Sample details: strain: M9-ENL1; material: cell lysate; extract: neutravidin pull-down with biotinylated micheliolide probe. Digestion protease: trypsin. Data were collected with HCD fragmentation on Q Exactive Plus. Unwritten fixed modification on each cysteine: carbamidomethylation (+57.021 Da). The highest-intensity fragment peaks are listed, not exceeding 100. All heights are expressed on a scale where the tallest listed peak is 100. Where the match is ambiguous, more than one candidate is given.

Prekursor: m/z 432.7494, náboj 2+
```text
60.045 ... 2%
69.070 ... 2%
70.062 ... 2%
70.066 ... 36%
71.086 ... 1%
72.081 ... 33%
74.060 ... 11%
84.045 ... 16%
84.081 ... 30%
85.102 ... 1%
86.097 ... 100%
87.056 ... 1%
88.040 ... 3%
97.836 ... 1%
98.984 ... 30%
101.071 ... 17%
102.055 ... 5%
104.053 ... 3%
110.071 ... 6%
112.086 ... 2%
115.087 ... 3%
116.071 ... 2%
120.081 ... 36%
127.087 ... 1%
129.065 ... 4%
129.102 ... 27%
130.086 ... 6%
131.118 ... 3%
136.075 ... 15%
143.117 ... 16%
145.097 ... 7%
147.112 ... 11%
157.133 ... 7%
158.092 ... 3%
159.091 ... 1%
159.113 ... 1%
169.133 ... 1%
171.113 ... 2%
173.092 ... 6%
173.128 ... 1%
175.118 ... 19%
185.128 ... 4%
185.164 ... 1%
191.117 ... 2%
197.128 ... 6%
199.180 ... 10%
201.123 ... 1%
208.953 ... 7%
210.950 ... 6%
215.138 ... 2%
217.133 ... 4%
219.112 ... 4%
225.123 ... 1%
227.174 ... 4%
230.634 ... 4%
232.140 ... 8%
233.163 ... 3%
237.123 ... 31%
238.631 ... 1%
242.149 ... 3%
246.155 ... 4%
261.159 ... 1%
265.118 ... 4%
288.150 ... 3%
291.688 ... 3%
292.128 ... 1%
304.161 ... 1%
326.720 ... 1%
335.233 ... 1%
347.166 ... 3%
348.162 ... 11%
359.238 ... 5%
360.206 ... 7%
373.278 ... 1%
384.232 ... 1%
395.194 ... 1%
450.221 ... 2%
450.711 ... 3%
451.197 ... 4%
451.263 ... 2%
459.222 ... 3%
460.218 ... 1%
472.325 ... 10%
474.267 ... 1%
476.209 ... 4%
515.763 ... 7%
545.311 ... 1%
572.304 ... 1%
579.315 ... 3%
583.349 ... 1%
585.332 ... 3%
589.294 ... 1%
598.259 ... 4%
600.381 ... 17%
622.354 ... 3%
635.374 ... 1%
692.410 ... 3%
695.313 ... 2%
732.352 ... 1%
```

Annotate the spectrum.
175.118: y1 +R; 246.155: y2 +A; 359.238: y3 +L; 472.325: y4 +L; 600.381: y5 +Q; 265.118: b2 +TY; 158.092: y1-NH3; 583.349: y5-NH3; 74.060: a1; 237.123: a2; 84.045: imm Q-NH3; 86.097: imm L/I; 101.071: imm Q; 112.086: imm R-NH3; 136.075: imm Y

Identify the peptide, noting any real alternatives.
TYQLLAR, confident

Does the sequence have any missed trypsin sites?
No missed sites.

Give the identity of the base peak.
The m/z 86.097 peak is imm L/I, meaning the immonium ion of leucine or isoleucine.

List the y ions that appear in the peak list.
y1, y2, y3, y4 and y5.

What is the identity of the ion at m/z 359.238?
m/z 359.238 is identified as y3, representing the last 3 residues (LAR), charge 1+.